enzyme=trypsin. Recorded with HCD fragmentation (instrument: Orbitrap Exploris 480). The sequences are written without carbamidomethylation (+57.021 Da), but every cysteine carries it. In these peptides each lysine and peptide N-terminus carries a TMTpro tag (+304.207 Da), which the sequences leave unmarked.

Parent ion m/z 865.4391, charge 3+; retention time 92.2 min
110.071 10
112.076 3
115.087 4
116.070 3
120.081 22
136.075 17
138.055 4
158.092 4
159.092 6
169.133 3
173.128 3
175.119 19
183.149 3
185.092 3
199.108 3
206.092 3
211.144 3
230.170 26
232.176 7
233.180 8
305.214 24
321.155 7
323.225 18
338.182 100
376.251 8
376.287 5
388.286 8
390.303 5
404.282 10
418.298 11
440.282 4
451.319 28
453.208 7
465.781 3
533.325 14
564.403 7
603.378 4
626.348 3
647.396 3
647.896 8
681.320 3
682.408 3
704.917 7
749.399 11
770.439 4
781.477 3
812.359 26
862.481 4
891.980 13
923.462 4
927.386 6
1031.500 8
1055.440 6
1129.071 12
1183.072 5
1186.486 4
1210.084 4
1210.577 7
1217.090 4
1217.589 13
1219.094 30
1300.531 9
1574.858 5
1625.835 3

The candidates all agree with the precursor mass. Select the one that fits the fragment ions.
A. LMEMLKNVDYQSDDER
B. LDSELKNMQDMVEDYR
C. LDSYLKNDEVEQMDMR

Option B. In terms of matched b and y ions, the counts are 2 for A, 20 for B and 4 for C.

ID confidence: 99%
Annotation: 175.119 = y1; 338.182 = y2; 453.208 = y3; 681.320 = y5; 812.359 = y6; 927.386 = y7; 1055.440 = y8; 1186.486 = y9; 1300.531 = y10; 923.462 = y12 2+; 1031.500 = y14 2+; 418.298 = b1; 533.325 = b2; 749.399 = b4; 862.481 = b5; 647.896 = b6 2+; 704.917 = b7 2+; 770.439 = b8 2+; 891.980 = b10 2+; 1129.071 = b14 2+; 158.092 = y1-NH3; 321.155 = y2-NH3; 390.303 = a1; 136.075 = immonium Y; 305.214 = cleaved tag